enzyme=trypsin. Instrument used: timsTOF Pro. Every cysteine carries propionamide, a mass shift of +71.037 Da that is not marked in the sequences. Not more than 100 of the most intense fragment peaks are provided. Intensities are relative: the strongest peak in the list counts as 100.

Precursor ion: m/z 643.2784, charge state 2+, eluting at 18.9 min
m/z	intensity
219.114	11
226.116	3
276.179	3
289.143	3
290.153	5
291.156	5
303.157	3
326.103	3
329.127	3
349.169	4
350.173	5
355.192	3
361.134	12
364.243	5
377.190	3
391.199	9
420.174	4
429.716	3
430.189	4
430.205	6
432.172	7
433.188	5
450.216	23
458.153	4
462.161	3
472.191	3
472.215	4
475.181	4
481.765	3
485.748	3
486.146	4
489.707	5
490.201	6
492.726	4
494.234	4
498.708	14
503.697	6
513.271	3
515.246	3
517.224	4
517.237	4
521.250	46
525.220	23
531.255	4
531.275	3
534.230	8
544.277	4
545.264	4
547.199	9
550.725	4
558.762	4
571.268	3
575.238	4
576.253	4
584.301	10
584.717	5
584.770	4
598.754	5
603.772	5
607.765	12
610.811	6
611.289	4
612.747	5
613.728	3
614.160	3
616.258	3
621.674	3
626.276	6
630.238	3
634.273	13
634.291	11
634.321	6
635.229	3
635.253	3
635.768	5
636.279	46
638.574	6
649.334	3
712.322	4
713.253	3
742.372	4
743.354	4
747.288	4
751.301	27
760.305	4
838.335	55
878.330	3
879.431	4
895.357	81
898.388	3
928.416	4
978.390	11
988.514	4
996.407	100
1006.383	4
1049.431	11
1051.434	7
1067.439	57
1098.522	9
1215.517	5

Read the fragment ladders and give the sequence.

Neutral mass 1284.542 Da (precursor m/z 643.2784, 2+).

y series, read from the C-terminus, beginning at water plus a proton (19.018):
y2 349.169: +330.151 = a gap that fits C(+71.04) + R (order open)
y3 450.216: +101.047 = T
y4 521.250: +71.034 = A
y5 636.279: +115.029 = D
y6 751.301: +115.022 = D
y7 838.335: +87.034 = S
y8 895.357: +57.022 = G
y9 996.407: +101.050 = T
y10 1067.439: +71.032 = A
Gap from the last y ion to MH+: 218.11 = a gap that fits A + F (order open)

b ladder as read from the N-terminus, with a proton (1.007) as the base:
b2 219.114: +218.107 = a gap that fits A + F (order open)
b3 290.153: +71.039 = A
b4 391.199: +101.046 = T

The steps fix [gap 218.107]ATGSDDAT[gap 330.151], where a mass stands for residues that they leave open.

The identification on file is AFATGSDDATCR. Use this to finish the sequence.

Gap 218.107 -> AF (218.106)
Gap 330.151 -> C[+71.0371]R (330.147)
Total: 1284.540 Da calculated, 1284.542 Da from the precursor.

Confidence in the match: 99%
Peak assignments: 219.114 (b(2)), 290.153 (b(3)), 349.169 (y(2)), 361.134 (internal TGSD), 391.199 (b(4)), 430.205 (b(5)-H2O), 433.188 (y(3)-NH3), 450.216 (y(3)), 489.707 (y(9)-H2O^2), 490.201 (y(9)-NH3^2), 498.708 (y(9)^2), 517.237 (b(6)-H2O), 521.250 (y(4)), 525.220 (y(10)-H2O^2), 534.230 (y(10)^2), 598.754 (y(11)-H2O^2), 607.765 (y(11)^2), 634.273 (parent-H2O^2), 636.279 (y(5)), 747.288 (b(8)-H2O), 751.301 (y(6)), 838.335 (y(7)), 878.330 (y(8)-NH3), 895.357 (y(8)), 978.390 (y(9)-H2O), 996.407 (y(9)), 1049.431 (y(10)-H2O), 1067.439 (y(10))